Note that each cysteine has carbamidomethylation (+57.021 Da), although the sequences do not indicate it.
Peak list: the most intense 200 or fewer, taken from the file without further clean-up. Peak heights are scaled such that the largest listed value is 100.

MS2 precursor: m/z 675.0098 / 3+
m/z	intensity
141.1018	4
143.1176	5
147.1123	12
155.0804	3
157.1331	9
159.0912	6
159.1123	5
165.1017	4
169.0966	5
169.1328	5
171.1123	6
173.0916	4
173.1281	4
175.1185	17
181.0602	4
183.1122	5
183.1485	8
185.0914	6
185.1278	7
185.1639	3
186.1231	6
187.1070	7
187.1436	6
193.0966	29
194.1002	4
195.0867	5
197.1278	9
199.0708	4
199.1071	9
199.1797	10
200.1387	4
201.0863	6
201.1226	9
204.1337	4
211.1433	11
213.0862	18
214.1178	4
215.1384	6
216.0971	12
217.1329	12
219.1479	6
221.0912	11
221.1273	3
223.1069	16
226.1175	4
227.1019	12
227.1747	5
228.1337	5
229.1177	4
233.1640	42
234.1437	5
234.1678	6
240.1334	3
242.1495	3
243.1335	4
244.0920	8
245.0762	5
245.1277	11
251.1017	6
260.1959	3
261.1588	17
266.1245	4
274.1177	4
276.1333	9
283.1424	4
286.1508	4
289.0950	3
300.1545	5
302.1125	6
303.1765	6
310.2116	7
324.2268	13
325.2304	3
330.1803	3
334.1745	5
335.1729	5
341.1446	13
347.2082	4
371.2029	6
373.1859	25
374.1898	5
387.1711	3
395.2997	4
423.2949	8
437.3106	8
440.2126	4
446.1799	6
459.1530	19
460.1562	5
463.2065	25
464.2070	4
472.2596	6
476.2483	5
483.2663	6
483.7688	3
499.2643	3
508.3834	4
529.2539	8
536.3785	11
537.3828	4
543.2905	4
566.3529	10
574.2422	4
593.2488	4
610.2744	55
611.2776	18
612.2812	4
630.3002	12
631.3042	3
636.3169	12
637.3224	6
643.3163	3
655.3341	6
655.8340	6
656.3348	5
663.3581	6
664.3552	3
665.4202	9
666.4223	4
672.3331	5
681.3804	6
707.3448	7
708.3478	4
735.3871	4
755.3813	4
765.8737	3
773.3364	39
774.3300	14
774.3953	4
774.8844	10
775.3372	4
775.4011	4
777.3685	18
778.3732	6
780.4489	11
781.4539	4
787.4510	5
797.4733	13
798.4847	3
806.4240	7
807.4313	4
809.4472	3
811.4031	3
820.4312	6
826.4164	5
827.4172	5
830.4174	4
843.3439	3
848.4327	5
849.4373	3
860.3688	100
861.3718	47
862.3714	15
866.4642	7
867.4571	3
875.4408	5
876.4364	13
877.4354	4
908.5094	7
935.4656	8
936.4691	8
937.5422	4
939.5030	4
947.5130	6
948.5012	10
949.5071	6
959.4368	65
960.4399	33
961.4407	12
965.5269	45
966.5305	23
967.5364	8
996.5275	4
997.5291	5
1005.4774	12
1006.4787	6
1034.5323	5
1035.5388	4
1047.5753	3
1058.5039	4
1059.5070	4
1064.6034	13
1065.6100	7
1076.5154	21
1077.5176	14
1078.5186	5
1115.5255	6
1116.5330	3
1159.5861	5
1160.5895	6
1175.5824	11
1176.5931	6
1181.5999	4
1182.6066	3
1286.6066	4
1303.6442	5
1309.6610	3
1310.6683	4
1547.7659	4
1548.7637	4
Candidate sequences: {"VPLLLEDQGVVSYFCQR": "90%"}
PTMs: only the fixed ones
Precursor mass error: -8.3 ppm
Bonds covered: 15 of 16
Protein match: CTP synthase (CTPS1, A0A671WKC8)
Organism: Sparus aurata
Measured neutral mass: 2022.008 Da
Order not shown by the fragments: V1-P2
Explained peaks: y(6) (860.3688); y(7) (959.4368); y(4) (610.2744); y(6) isotope (861.3718); b(9) (965.5269); y(5) (773.3364); y(7) isotope (960.4399); y(3) (463.2065); b(9) isotope (966.5305); y(4) isotope (611.2776); y(1) (175.1185); y(6) 2nd isotope (862.3714); b(10) (1064.6034); internal PLL (324.2268); y(7) 2nd isotope (961.4407); b(7) (780.4489); b(5) (536.3785); b(9)-NH3 (948.5012); internal PLLLE (566.3529); b(2) (197.1278); b(6) (665.4202); b(4) (423.2949); b(9) 2nd isotope (967.5364); internal PLLL (437.3106); b(3) (310.2116); b(10) isotope (1065.6100); b(8) (908.5094); internal PLLLED (681.3804); b(9)-H2O (947.5130); y(9) (1115.5255); y(2) (303.1765); b(9)-NH3 isotope (949.5071); y(3)-NH3 (446.1799); a(2) (169.1328); a(5) (508.3834); b(7) isotope (781.4539); y(8) (1058.5039); y(8) isotope (1059.5070); b(5) isotope (537.3828); y(2)-NH3 (286.1508); y(4) 2nd isotope (612.2812); a(4) (395.2997); b(6) isotope (666.4223); y(3) isotope (464.2070); y(4)-NH3 (593.2488); y(6)-NH3 (843.3439); y(5)++ (387.1711); b(10)-NH3 (1047.5753); internal PLL isotope (325.2304); y(9) isotope (1116.5330)

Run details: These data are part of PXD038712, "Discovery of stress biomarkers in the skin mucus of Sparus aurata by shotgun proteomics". This one is from Sparus aurata. Sample details: material: skin mucus; treatment: hypoxia. The digest was prepared with trypsin. Data were collected on Q Exactive.